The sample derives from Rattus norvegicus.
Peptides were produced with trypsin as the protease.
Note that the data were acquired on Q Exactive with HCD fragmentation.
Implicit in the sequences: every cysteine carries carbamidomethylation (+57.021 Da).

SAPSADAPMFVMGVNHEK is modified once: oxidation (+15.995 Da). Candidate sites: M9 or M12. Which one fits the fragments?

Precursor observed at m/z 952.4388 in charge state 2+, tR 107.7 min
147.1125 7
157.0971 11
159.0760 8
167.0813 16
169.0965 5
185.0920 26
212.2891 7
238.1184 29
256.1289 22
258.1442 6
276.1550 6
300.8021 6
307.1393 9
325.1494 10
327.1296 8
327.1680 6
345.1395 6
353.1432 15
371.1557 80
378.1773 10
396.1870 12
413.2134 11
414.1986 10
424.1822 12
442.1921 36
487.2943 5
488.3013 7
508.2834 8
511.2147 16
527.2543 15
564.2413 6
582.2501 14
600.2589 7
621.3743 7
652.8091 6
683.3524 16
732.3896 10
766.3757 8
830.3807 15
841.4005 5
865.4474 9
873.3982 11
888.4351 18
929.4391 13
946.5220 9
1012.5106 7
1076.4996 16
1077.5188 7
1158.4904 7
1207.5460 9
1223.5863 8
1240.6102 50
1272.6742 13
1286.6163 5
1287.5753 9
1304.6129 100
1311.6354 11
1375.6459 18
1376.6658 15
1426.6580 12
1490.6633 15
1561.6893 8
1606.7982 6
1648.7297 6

Modified at M12: SAPSADAPMFVM(ox)GVNHEK. A fit to y(7) at 830.3807, y(8) at 929.4391 and y(9) at 1076.4996 is obtained with M12 and not with M9.

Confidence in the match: 99%
Explained peaks: [(147.1125, "y(1)"), (157.0971, "GV internal"), (159.0760, "b(2)"), (167.0813, "PS-H2O internal"), (169.0965, "AP internal"), (185.0920, "PS internal"), (238.1184, "b(3)-H2O"), (256.1289, "b(3)"), (258.1442, "y(2)-H2O"), (276.1550, "y(2)"), (325.1494, "b(4)-H2O"), (327.1680, "APSA internal"), (345.1395, "SADA internal"), (371.1557, "PSAD internal"), (396.1870, "b(5)-H2O"), (413.2134, "y(3)"), (414.1986, "b(5)"), (442.1921, "PSADA internal"), (511.2147, "b(6)-H2O"), (527.2543, "y(4)"), (582.2501, "b(7)-H2O"), (600.2589, "b(7)"), (652.8091, "y(11)++"), (683.3524, "y(6)"), (830.3807, "y(7)"), (841.4005, "y(16)-CH4SO++"), (865.4474, "y(8)-CH4SO"), (873.3982, "y(16)++"), (929.4391, "y(8)"), (1076.4996, "y(9)"), (1207.5460, "y(10)"), (1240.6102, "y(11)-CH4SO"), (1286.6163, "y(11)-H2O"), (1287.5753, "y(11)-NH3"), (1304.6129, "y(11)"), (1375.6459, "y(12)"), (1490.6633, "y(13)"), (1561.6893, "y(14)"), (1648.7297, "y(15)")]